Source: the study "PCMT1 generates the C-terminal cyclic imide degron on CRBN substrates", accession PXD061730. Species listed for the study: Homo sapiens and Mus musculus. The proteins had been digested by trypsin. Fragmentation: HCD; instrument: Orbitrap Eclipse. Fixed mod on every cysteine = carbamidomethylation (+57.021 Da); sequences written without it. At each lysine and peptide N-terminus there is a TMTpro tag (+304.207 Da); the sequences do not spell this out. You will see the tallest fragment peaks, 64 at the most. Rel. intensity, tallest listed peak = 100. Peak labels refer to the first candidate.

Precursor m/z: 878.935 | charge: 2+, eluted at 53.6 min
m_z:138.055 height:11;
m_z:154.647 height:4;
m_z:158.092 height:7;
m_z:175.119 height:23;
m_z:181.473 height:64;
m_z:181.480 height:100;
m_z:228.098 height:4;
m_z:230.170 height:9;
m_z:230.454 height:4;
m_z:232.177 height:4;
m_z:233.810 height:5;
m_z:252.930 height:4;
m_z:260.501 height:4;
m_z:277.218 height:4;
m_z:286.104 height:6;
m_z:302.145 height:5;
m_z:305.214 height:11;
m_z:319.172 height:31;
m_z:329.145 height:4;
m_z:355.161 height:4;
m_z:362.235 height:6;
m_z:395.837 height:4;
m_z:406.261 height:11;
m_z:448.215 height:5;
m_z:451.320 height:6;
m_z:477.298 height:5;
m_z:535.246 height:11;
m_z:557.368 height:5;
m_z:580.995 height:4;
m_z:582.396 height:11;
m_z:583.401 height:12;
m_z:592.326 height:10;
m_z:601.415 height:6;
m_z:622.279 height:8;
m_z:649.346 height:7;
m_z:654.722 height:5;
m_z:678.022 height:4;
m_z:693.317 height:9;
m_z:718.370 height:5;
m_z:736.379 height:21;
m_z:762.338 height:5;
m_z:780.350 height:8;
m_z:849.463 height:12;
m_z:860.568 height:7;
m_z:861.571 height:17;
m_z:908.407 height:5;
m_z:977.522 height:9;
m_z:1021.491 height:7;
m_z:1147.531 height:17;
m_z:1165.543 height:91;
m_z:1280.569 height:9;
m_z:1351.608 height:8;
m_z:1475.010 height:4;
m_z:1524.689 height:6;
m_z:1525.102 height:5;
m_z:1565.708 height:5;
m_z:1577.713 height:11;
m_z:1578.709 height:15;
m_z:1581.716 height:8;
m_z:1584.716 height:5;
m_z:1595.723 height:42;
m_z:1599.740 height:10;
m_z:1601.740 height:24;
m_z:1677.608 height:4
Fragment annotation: 1165.543 -> y12; 319.172 -> y3; 175.119 -> y1; 736.379 -> b5; 1147.531 -> y12-H2O; 849.463 -> b6; 406.261 -> b1; 535.246 -> y5; 305.214 -> tag ion; 592.326 -> b3; 693.317 -> y7; 977.522 -> b7; 1280.569 -> y13; 780.350 -> y8; 1351.608 -> y14; 622.279 -> y6; 158.092 -> y1-NH3; 1021.491 -> y10; 649.346 -> b4; 477.298 -> b2; 908.407 -> y9; 302.145 -> y3-NH3; 762.338 -> y8-H2O; 718.370 -> b5-H2O; 448.215 -> y4
Putative IDs:
- TADGSLQSASSEGSR [near certain, 99%]
Modified residues: only the fixed ones; Chemical formula: C63[13C]7H118N20[15N]2O30; Monoisotopic mass: 1755.8560 Da; Matched intensity: 43%; From protein: Fragile X messenger ribonucleoprotein 1 (Fmr1, P35922); Residues: 572-586; Species: Mus musculus; Neutral mass: 1755.855 Da; Stretches of unproven order: G13-S14